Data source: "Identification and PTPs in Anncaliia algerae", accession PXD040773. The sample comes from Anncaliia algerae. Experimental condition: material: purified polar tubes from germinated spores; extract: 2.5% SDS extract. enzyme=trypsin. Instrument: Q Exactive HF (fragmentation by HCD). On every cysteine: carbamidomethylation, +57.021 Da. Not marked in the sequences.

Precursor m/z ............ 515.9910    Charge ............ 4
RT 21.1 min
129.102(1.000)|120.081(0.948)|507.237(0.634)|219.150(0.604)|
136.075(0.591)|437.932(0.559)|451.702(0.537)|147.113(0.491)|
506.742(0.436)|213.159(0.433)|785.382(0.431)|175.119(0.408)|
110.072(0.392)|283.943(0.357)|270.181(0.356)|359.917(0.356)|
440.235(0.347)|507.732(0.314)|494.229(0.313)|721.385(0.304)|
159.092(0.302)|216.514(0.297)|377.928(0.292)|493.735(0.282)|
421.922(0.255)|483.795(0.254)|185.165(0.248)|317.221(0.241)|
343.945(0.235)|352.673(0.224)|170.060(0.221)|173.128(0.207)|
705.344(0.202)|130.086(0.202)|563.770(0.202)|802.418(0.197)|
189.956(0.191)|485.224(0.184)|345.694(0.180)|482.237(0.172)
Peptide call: WYACGPTVYDSAHIGHAR
Chance of being right: 90%
Mods: only the fixed ones; Chemical formula: C92H129N27O26S; Monoisotopic mass: 2059.9323 Da; Mass error: +1.3 ppm; Share of listed intensity explained: 18%; Taxon: Anncaliia algerae; Precursor neutral mass: 2059.935 Da
Peak identities: imm Y = 136.075 | y(1) = 175.119 | imm H = 110.072 | y(4) = 440.235 | imm W = 159.092 | y(10) 2+ = 563.770 | y(6) 2+ = 345.694 | y(9) 2+ = 482.237